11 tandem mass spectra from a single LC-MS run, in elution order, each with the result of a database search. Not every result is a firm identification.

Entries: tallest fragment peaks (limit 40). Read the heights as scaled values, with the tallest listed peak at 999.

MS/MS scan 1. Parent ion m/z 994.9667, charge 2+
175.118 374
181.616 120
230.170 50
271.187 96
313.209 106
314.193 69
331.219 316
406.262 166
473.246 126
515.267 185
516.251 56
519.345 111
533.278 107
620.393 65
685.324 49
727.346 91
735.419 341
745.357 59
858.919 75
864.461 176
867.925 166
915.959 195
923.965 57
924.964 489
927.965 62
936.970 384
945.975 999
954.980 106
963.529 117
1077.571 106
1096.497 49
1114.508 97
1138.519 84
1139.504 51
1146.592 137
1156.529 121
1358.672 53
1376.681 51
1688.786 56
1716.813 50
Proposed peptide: [+304.2071]-TLTDEVNS[+79.9663]PDSDRR (very strong, 98%)
PTMs: a TMTpro tag on the N-terminus and phosphorylation on S8 | Chemical formula: C71[13C]7H131N22[15N]2O34P | Bond coverage: 11 of 13 | Protein: SWI/SNF complex subunit SMARCC2 (SMARCC2, Q8TAQ2) | Measured neutral mass: 1987.919 Da | Residues whose order the peaks leave open: P9-D10, S11-D12
Fragment annotation:
175.118: y1
313.209: y2-H2O
314.193: y2-NH3
331.219: y2
406.262: b1
515.267: y4-H2O
516.251: y4-NH3
519.345: b2
533.278: y4
620.393: b3
727.346: y6-H2O
735.419: b4
745.357: y6
858.919: b13-H3PO4²⁺
864.461: b5
945.975: p-H3PO4²⁺
963.529: b6
1077.571: b7
1146.592: b8-H3PO4
1156.529: y10-H3PO4
1358.672: b10-H3PO4

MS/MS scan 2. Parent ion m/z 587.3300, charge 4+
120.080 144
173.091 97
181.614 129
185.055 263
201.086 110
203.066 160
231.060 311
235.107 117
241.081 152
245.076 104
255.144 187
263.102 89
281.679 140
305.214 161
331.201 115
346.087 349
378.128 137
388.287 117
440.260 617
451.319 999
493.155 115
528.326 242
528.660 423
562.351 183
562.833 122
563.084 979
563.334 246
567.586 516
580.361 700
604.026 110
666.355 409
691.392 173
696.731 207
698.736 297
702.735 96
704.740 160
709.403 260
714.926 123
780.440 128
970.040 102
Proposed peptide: [+304.2071]-RAEVLGHK[+304.2071]T[+79.9663]PEPAPR (weak, 60%)
Measured neutral mass: 2345.291 Da
Fragment annotation:
255.144: y2-NH3
305.214: intact tag
331.201: b3²⁺
440.260: y4
562.833: p-H3PO4⁴⁺
666.355: y6

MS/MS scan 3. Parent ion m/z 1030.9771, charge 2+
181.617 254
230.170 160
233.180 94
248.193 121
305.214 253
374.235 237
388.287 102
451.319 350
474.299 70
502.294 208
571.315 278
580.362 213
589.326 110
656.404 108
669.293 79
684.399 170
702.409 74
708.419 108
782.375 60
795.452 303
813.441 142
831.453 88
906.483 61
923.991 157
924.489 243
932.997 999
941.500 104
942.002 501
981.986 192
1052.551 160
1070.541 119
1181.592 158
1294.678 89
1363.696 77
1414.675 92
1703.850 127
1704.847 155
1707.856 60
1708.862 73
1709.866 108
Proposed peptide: [+304.2071]-S[+79.9663]QS[+79.9663]IEQESQEK[+304.2071] (very strong, 99%)
PTMs: a TMTpro tag on the N-terminus, phosphorylation on S1, phosphorylation on S3 and a TMTpro tag on K11 | Chemical formula: C67[13C]14H137N17[15N]4O36P2 | Bond coverage: 8 of 10 | Protein: Pre-mRNA-splicing factor 38B (PRPF38B, Q5VTL8) | Measured neutral mass: 2059.940 Da | Residues whose order the peaks leave open: S1-S3
Fragment annotation:
305.214: intact tag
451.319: y1
502.294: b2-H3PO4
580.362: y2
669.293: b3-H3PO4
708.419: y3
782.375: b4-H3PO4
795.452: y4
906.483: y5-H2O
924.489: y5
981.986: p-H3PO4²⁺
1052.551: y6
1181.592: y7
1294.678: y8
1363.696: y9-H3PO4

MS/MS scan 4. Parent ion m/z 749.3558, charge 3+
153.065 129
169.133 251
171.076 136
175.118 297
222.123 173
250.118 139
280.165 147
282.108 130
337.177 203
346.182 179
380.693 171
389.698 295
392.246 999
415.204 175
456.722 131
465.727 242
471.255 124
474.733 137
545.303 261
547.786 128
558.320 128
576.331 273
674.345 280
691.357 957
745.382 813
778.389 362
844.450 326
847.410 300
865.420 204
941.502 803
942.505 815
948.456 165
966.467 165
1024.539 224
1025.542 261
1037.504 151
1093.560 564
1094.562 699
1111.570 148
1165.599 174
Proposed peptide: [+304.2071]-SPSDSSTAST[+79.9663]PVAEQIER (strong, 90%) or [+304.2071]-SPSDSSTAS[+79.9663]TPVAEQIER (very weak, 5%)
Same sequence; the site is what is uncertain.
PTMs: a TMTpro tag on the N-terminus and phosphorylation on T10 | Chemical formula: C83[13C]7H150N23[15N]2O39P | Bond coverage: 13 of 17 | Protein: Drebrin (DBN1, Q16643) | Measured neutral mass: 2245.046 Da | Residues whose order the peaks leave open: P2-S3, S9-T10, Q15-E17
Fragment annotation for the first candidate:
175.118: y1
392.246: b1
471.255: y8²⁺
545.303: y4
558.320: b3-H2O
576.331: b3
674.345: y5
691.357: b4
745.382: y6
778.389: b5
844.450: y7
847.410: b6-H2O
865.420: b6
941.502: y8
942.505: y8+i
948.456: b7-H2O
966.467: b7
1024.539: y9-H3PO4
1025.542: y9-H3PO4+i
1037.504: b8
1111.570: y10-H3PO4

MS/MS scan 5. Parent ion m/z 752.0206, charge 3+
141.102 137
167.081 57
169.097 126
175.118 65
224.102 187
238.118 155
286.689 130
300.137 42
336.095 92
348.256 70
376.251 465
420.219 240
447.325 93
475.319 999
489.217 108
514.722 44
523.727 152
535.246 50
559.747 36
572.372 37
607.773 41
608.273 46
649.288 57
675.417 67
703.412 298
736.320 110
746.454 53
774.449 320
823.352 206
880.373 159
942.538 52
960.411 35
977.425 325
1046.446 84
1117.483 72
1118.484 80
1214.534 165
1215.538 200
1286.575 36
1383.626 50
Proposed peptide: [+304.2071]-AVPMAPAPAS[+79.9663]PGSSNDSSAR (very strong, 99%)
PTMs: a TMTpro tag on the N-terminus and phosphorylation on S10 | Chemical formula: C84[13C]7H150N25[15N]2O35PS | Bond coverage: 14 of 19 | Protein: Microtubule-associated protein 1S (MAP1S, Q66K74) | Measured neutral mass: 2253.040 Da | Residues whose order the peaks leave open: P6-A7, P8-S10, S17-A19
Fragment annotation:
141.102: internal AP-CO
169.097: internal AP
175.118: y1
300.137: internal PMA
336.095: internal PAS[+79.9663]
348.256: a1
376.251: b1
420.219: y4
447.325: a2
475.319: b2
489.217: y10²⁺
523.727: y11-H3PO4²⁺
535.246: y5
572.372: b3
607.773: y13-H3PO4²⁺
608.273: y13-H3PO4²⁺+i
649.288: y6
675.417: a4
703.412: b4
736.320: y7
746.454: a5
774.449: b5
823.352: y8
880.373: y9
942.538: b7
977.425: y10
1046.446: y11-H3PO4
1117.483: y12-H3PO4
1118.484: y12-H3PO4+i
1214.534: y13-H3PO4
1215.538: y13-H3PO4+i

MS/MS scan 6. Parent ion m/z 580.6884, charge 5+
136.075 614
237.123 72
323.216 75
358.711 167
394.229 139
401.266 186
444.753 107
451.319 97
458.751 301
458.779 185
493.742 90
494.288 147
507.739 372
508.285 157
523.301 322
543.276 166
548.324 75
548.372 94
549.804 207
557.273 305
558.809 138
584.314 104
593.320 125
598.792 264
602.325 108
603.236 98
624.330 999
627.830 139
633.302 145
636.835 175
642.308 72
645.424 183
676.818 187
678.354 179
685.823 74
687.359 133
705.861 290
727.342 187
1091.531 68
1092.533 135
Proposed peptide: [+304.2071]-RWS[+79.9663]AEVTSSTYSDEDRPPK[+304.2071] (very strong, 99%)
PTMs: a TMTpro tag on the N-terminus, phosphorylation on S3 and a TMTpro tag on K19 | Chemical formula: C110[13C]14H194N29[15N]4O44P | Bond coverage: 10 of 18 | Protein: ERBB receptor feedback inhibitor 1 (ERRFI1, Q9UJM3) | Measured neutral mass: 2898.406 Da | Residues whose order the peaks leave open: R1-E5, T7-T10, S12-D13
Fragment annotation:
136.075: immonium Y
323.216: y3²⁺
358.711: b3-H3PO4²⁺
394.229: b4-H3PO4²⁺
401.266: y4²⁺
451.319: y1
458.751: b5-H3PO4²⁺
458.779: y5²⁺
507.739: b5²⁺
508.285: b6-H3PO4²⁺
523.301: y6²⁺
548.372: y2
557.273: b6²⁺
558.809: b7-H3PO4²⁺
598.792: b7-H2O²⁺
602.325: b8-H3PO4²⁺
624.330: y8²⁺
642.308: b8-H2O²⁺
645.424: y3
685.823: b9-H2O²⁺
705.861: y9²⁺

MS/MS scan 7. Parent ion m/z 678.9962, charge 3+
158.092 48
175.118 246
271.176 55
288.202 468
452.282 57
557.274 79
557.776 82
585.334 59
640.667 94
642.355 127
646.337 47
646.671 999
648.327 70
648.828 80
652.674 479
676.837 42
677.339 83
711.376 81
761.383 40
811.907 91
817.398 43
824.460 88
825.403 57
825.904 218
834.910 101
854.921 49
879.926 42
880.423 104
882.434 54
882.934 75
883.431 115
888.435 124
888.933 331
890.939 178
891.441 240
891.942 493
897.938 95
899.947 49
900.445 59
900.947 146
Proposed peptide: [+304.2071]-FC[+57.0215]SNSGRLS[+79.9663]GPAELR (very strong, 98%)
PTMs: a TMTpro tag on the N-terminus, carbamidomethylation on C2 and phosphorylation on S9 | Chemical formula: C76[13C]7H137N24[15N]2O29PS | Bond coverage: 6 of 14 | Protein: Melanoma inhibitory activity protein 2 (MIA2, Q96PC5) | Measured neutral mass: 2033.967 Da | Residues whose order the peaks leave open: C2-R7, L8-S9, P11-E13
Fragment annotation:
158.092: y1-NH3
175.118: y1
271.176: y2-NH3
288.202: y2
452.282: b1
557.274: b7²⁺
557.776: b7²⁺+i
585.334: y5
642.355: y6
646.337: p-H3PO4³⁺
648.327: b9-H3PO4²⁺
648.828: b9-H3PO4²⁺+i
676.837: b10-H3PO4²⁺
711.376: y7-H3PO4
824.460: y8-H3PO4
825.403: b13-H3PO4²⁺

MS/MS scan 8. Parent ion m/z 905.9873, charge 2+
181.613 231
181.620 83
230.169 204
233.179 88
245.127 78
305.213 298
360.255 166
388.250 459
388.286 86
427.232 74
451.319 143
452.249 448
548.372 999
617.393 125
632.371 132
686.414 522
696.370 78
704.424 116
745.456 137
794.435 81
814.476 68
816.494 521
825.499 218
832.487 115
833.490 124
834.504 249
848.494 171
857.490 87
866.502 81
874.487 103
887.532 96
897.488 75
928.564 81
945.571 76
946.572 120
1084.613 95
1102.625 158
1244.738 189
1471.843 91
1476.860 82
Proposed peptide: [+304.2071]-M[+15.9949]PFLSISS[+79.9663]PK[+304.2071] (strong, 95%)
PTMs: a TMTpro tag on the N-terminus, oxidation on M1, phosphorylation on S8 and a TMTpro tag on K10 | Chemical formula: C67[13C]14H134N13[15N]4O24PS | Bond coverage: 4 of 9 | Protein: Neuroblast differentiation-associated protein AHNAK (AHNAK, Q09666) | Measured neutral mass: 1809.960 Da | Residues whose order the peaks leave open: P2-F3, L4-S8
Fragment annotation:
305.213: intact tag
451.319: y1
452.249: b1
548.372: y2
617.393: y3-H3PO4
632.371: b3-CH4SO
696.370: b3
704.424: y4-H3PO4
745.456: b4-CH4SO
832.487: b5-CH4SO
833.490: b5-CH4SO+i
897.488: p-NH3²⁺
945.571: b6-CH4SO

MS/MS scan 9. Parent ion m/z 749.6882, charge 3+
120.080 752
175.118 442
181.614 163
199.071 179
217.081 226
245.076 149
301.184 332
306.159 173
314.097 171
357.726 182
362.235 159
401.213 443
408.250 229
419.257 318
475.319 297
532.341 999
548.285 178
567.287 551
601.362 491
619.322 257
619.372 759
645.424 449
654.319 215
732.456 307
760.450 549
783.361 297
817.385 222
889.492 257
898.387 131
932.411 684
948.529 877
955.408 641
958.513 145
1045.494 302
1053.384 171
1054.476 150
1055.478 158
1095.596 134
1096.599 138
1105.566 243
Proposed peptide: [+304.2071]-NLSLTDFVGDESPS[+79.9663]PER (very strong, 98%)
PTMs: a TMTpro tag on the N-terminus and phosphorylation on S14 | Chemical formula: C87[13C]7H149N22[15N]2O37P | Bond coverage: 9 of 16 | Protein: Protein prune homolog 2 (PRUNE2, Q8WUY3) | Measured neutral mass: 2246.043 Da | Residues whose order the peaks leave open: T5-D6, G9-S14, P15-E16
Fragment annotation:
120.080: immonium F
175.118: y1
199.071: internal TD-H2O
217.081: internal TD
245.076: internal DE
401.213: y3
419.257: b1
532.341: b2
567.287: y5-H3PO4
601.362: b3-H2O
619.372: b3
654.319: y6-H3PO4
732.456: b4
783.361: y7-H3PO4
898.387: y8-H3PO4
948.529: b6
955.408: y9-H3PO4
1053.384: y9
1054.476: y10-H3PO4
1055.478: y10-H3PO4+i
1095.596: b7
1096.599: b7+i

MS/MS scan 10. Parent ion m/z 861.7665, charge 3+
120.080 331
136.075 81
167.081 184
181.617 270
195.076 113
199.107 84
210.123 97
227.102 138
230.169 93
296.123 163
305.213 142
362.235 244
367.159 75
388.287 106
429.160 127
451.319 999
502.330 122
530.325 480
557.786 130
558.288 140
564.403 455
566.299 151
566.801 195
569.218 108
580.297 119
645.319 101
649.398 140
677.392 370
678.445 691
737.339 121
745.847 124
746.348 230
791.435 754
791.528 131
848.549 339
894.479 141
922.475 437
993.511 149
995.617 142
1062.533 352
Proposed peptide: [+304.2071]-GPAFNMAS[+79.9663]PESDFGINLK[+304.2071] (very strong, 99%)
PTMs: a TMTpro tag on the N-terminus, phosphorylation on S8 and a TMTpro tag on K18 | Chemical formula: C100[13C]14H178N23[15N]4O36PS | Bond coverage: 12 of 17 | Protein: Neuroblast differentiation-associated protein AHNAK (AHNAK, Q09666) | Measured neutral mass: 2582.278 Da | Residues whose order the peaks leave open: P2-A3, S8-D12
Fragment annotation:
120.080: immonium F
199.107: internal PE-CO
227.102: internal PE
305.213: intact tag
362.235: b1
429.160: internal PESD
451.319: y1
502.330: a3
530.325: b3
564.403: y2
649.398: a4
677.392: b4
678.445: y3
791.435: b5
791.528: y4
848.549: y5
894.479: a6
922.475: b6
993.511: b7
995.617: y6
1062.533: b8-H3PO4

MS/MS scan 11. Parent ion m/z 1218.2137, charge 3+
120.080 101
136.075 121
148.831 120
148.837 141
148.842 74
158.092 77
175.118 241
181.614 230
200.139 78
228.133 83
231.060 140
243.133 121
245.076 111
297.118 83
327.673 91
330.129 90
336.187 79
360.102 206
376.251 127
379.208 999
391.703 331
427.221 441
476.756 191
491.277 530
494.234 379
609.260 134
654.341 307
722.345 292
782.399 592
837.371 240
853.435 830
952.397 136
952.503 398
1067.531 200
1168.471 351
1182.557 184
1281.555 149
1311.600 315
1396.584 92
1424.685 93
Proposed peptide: [+304.2071]-ADYQAVDDEIEANLEEFDISEDDIDDGFR (very strong, 99%)
PTMs: a TMTpro tag on the N-terminus | Chemical formula: C150[13C]7H231N35[15N]2O63 | Bond coverage: 20 of 28 | Protein: Calpain-2 catalytic subunit (CAPN2, P17655) | Measured neutral mass: 3651.619 Da | Residues whose order the peaks leave open: E11-F17, S20-E21, G27-F28
Fragment annotation:
120.080: immonium F
136.075: immonium Y
158.092: y1-NH3
175.118: y1
200.139: internal NL-CO
228.133: internal NL
231.060: internal DD
243.133: internal EI
245.076: internal DE
330.129: internal VDD
360.102: internal DDE
376.251: b1
379.208: y3
491.277: b2
494.234: y4
609.260: y5
654.341: b3
722.345: y6
782.399: b4
837.371: y7
853.435: b5
952.397: y8
952.503: b6
1067.531: b7
1168.471: y10
1182.557: b8
1281.555: y11
1311.600: b9
1396.584: y12
1424.685: b10

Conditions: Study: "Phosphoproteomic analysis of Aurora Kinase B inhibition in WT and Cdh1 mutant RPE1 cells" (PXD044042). The analysed material came from Homo sapiens. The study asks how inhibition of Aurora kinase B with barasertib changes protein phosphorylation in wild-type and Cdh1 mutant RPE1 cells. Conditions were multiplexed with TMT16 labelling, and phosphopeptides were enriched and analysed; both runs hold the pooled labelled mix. Urea lysis, reduction/alkylation, LysC/trypsin digestion, TMT16 labelling, pooling, Fe-NTA phosphopeptide enrichment, StageTip desalting; hrMS2 on Orbitrap Eclipse (flow-through fractionated by basic reverse phase for RTS-SPS-MS3). Sample conditions: strain: RPE1; material: cells; tmt mix: wild type and Cdh1 mutant, barasertib and untreated. Cleaved with trypsin. Instrument and fragmentation method: Orbitrap Eclipse, HCD.